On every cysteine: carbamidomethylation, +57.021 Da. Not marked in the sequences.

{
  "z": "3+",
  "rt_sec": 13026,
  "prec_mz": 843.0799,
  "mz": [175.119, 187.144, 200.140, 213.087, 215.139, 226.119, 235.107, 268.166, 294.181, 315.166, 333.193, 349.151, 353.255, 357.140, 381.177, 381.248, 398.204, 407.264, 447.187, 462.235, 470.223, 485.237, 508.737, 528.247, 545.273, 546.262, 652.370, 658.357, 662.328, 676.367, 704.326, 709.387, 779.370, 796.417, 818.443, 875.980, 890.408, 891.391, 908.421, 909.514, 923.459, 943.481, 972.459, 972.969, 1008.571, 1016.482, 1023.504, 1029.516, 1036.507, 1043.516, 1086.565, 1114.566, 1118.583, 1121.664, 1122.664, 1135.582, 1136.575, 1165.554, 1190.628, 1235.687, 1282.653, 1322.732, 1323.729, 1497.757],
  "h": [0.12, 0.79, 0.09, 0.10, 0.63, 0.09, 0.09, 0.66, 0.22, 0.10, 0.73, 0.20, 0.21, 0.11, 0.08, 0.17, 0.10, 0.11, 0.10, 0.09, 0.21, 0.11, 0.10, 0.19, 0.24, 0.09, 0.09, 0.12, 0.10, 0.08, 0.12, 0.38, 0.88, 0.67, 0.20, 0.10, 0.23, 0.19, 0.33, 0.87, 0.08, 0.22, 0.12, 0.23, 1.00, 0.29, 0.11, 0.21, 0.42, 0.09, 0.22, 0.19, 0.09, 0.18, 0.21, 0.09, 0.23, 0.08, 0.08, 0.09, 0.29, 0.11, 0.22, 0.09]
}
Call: SDPGLLTN(deam)TMDVFVKEPSFDWK [0.70]; or SDPGLLTNTMDVFVKEPSFDWK picked at isotope +1 [0.20]
Either deamidation, or the instrument picked a heavier isotope.
Precursor neutral mass: 2526.218 Da
Peak annotations, taking the likeliest candidate: y6 at 779.370; y2 at 333.193; int PGL at 268.166; y8 at 1036.507; y7 at 908.421; y10 at 1282.653; y16^2+ at 972.969; y7-H2O at 890.408; b5 at 470.223; y17^2+ at 1029.516; y7-NH3 at 891.391; y19^2+ at 1114.566; b4 at 357.140; int PSFD at 447.187; y9 at 1135.582; b17^2+ at 923.459; y6-H2O^2+ at 381.177

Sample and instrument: Taxon: Homo sapiens. Recorded for this sample: material: colon mucosa biopsy; clinical group: rheumatoid arthritis, gastrointestinal healthy; method: label-free LC-MS/MS, Q Exactive Plus, positive DDA. Proteins were proteolysed with trypsin. Fragmentation by HCD.